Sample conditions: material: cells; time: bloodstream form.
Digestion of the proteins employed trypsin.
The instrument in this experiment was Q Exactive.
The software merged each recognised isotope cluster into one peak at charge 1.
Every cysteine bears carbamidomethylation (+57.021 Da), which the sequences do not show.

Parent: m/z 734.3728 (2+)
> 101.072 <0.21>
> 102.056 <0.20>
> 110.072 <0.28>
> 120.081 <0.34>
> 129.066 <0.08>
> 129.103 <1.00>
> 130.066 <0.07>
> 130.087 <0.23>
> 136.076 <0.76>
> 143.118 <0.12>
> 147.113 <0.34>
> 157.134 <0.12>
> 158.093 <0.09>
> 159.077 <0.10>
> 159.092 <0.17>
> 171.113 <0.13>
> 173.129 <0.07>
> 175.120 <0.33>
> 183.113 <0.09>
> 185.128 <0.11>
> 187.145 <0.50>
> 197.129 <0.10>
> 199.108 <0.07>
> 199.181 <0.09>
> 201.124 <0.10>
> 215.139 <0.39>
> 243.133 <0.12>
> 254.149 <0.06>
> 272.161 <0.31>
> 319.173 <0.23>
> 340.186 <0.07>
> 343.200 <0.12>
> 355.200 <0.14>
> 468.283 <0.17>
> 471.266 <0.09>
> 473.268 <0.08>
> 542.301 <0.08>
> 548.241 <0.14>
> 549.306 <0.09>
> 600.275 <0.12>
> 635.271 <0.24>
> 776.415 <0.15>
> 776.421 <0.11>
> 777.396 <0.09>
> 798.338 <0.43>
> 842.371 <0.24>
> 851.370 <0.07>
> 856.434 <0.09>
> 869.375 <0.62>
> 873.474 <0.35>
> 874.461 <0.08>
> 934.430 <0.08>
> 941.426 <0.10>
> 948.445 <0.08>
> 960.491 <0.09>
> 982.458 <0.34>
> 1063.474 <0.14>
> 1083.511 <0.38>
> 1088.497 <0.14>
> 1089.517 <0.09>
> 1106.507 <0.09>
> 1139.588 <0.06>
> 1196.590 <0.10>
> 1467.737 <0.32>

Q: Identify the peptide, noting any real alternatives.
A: SAILTLAYSGGN[Deamidated]GSR (prob. 0.95)

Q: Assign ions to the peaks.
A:
ion	m/z
immonium Y	136.076
y1-NH3	158.093
b2	159.077
y1	175.120
b3-H2O	254.149
b3	272.161
y3	319.173
b5-H2O	468.283
y6	548.241
y7	635.271
y8	798.338
y9-H2O	851.370
y9	869.375
y10	982.458
y11	1083.511
y12	1196.590
p	1467.737

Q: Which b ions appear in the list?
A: b2 and b3.

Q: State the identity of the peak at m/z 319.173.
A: m/z: 319.173 | Ion: y3 | Description: the last 3 residues (GSR), charge 1+